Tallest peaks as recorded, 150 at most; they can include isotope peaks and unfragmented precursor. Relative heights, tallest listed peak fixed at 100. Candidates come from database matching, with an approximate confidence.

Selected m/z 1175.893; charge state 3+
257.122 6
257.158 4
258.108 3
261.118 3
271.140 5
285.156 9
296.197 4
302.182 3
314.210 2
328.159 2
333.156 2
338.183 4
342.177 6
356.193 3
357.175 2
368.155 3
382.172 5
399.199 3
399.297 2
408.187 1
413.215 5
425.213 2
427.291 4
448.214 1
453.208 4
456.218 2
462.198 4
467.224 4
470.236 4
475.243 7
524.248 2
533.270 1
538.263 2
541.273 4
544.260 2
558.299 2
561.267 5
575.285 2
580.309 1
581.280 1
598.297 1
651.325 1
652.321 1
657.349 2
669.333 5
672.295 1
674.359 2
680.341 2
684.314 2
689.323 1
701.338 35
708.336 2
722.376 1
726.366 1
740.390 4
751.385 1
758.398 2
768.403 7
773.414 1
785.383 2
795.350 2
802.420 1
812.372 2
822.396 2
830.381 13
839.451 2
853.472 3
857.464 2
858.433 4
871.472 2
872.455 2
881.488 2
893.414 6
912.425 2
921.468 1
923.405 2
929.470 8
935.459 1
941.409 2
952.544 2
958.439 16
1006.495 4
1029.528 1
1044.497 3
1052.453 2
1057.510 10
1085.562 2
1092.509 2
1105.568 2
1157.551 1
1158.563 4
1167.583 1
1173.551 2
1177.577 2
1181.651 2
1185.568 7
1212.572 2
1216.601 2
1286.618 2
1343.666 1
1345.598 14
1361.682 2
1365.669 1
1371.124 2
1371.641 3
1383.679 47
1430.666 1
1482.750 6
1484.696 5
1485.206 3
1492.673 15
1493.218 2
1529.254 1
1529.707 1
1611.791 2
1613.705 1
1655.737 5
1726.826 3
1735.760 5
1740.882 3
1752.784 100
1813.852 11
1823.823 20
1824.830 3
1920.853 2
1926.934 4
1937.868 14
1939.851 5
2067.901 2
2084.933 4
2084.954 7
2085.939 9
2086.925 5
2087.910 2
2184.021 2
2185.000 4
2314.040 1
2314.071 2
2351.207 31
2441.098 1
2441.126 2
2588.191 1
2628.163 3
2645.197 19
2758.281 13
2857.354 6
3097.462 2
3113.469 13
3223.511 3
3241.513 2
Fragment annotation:
- 338.183: y2
- 475.243: y3
- 701.338: y5
- 830.381: y6
- 958.439: y7
- 1057.510: y8
- 1185.568: y9
- 1345.598: y10
- 1492.673: y11
- 1655.737: y12
- 1752.784: y13
- 1823.823: y14
- 1937.868: y15
- 2084.933: y16
- 2184.021: y17
- 1092.509: y17^2
- 2441.126: y19
- 2588.191: y20
- 2645.197: y21
- 2758.281: y22
- 2857.354: y23
- 1493.218: y24^2
- 3113.469: y26
- 3241.513: y27
- 285.156: b4
- 413.215: b5
- 470.236: b6
- 541.273: b7
- 669.333: b8
- 768.403: b9
- 881.488: b10
- 684.314: y5-NH3
- 812.372: y6-H2O
- 941.409: y7-NH3
- 1735.760: y13-NH3
- 1920.853: y15-NH3
- 2067.901: y16-NH3
- 2628.163: y21-NH3
- 1371.124: y22-NH3^2
- 1484.696: y24-NH3^2
- 3223.511: y27-H2O
- 453.208: b6-NH3
- 524.248: b7-NH3
- 651.325: b8-H2O
- 258.108: internal-QE
- 271.140: internal-AAQ
- 333.156: internal-GFQ
- 342.177: internal-AAAQ
- 356.193: internal-QVQ
- 357.175: internal-QEV
- 462.198: internal-GFQE
- 795.350: internal-PYFC(+57.02)QV
- 1485.206: y24-NH3^2 isotope
- 1824.830: y14 isotope
- 2085.939: y16 isotope
Proposed peptide: AAAAQGAQVIGFQEVFNAPYFC(+57.02)QVQEPEHYR (0.99)
Calculated monoisotopic mass: 3524.6572 Da; Source protein: N-carbamoyl-D-amino acid hydrolase (SRIMR7_07420, A0ABY3YWE5); Location: 35-65; Organism: Streptomyces rimosus; Order not shown by the fragments: Q13-E14, P27-E28, Y30-R31

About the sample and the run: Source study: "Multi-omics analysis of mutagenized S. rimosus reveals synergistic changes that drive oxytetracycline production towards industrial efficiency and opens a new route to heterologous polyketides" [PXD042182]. Organism(s): Streptomyces rimosus subsp. rimosus. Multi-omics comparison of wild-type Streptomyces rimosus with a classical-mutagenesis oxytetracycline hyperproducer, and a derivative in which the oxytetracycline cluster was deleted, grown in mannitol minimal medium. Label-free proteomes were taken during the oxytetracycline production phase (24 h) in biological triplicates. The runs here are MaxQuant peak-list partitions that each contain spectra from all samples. The sample: material: cells. Digest: trypsin. The instrument in this experiment was Q Exactive HF. Processing: isotope clusters collapsed and converted to charge 1; other peaks left as measured.